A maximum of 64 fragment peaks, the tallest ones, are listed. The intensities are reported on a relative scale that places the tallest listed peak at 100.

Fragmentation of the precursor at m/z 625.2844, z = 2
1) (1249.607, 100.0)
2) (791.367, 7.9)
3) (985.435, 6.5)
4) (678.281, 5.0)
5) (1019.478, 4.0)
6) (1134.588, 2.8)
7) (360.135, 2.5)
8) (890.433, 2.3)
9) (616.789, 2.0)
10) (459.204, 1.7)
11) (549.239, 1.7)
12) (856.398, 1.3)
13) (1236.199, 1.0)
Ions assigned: y4 (549.24) | y5 (678.28) | y6 (791.37) | y7 (890.43) | y8 (1019.48) | b3 (360.14) | b4 (459.20)
Putative peptide: TEEVIEDVC[+57.0215]R (prob. 99%)
Modified residues: carbamidomethylation on C9
Formula: C50H84N14O21S
Monoisotopic mass: 1248.5656 Da
Share of listed intensity explained: 18%
Cleavages seen: 5 of 9
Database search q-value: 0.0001
Residues the ladder does not order: T1-E2, D7-R10

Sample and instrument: Sample: Periconia digitata. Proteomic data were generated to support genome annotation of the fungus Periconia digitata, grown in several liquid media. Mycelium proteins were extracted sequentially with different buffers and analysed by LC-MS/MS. The sample: strain: Y3 (CNCM I-4278); material: mycelium. Proteolysis was carried out with trypsin. The measurements were made on timsTOF Pro.